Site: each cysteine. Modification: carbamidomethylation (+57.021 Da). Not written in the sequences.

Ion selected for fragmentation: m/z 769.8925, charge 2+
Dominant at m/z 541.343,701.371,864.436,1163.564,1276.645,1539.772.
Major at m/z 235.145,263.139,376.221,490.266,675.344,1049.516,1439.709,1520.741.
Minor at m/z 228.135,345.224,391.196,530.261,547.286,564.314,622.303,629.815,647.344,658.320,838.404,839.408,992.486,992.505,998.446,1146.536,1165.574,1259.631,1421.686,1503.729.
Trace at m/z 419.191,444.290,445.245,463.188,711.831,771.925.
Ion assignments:
int. IN 228.14
a2 235.15
b2 263.14
y3 345.22
b3 376.22
int. YIN 391.20
y4 444.29
b4 490.27
b5-NH3 530.26
y5 541.34
b5 547.29
a6 647.34
b6-NH3 658.32
b6 675.34
y6 701.37
b7 838.40
y7 864.44
y8 992.51
b8 998.45
y9 1049.52
y10-NH3 1146.54
y10 1163.56
y11-NH3 1259.63
y11 1276.65
y12 1439.71
Proposed sequence: VYINGQYCPVLGR
Assignment confidence: secure, 99%
Modified residues: only the fixed ones | Elemental formula: C69H107N19O19S | Theoretical neutral mass: 1537.7711 Da | Error: -0.4 ppm | Matched intensity: 74% | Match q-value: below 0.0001 | Protein match: Alanine racemase (Amuc_1850, B2UN53) | Residues: 297-309 | Neutral mass: 1537.770 Da | Order taken from the database: L11-R13

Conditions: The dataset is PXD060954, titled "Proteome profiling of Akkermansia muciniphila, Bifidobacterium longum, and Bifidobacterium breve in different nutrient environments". The origin of the sample is Akkermansia muciniphila ATCC BAA-835. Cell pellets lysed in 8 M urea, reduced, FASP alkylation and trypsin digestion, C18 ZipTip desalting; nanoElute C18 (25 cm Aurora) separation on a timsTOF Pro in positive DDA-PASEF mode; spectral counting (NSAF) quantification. The sample: strain: ATCC BAA-835; treatment: monoculture; medium: BHI base medium; material: cell pellet; time: 24 h. Digest: trypsin. The spectra were recorded on timsTOF Pro.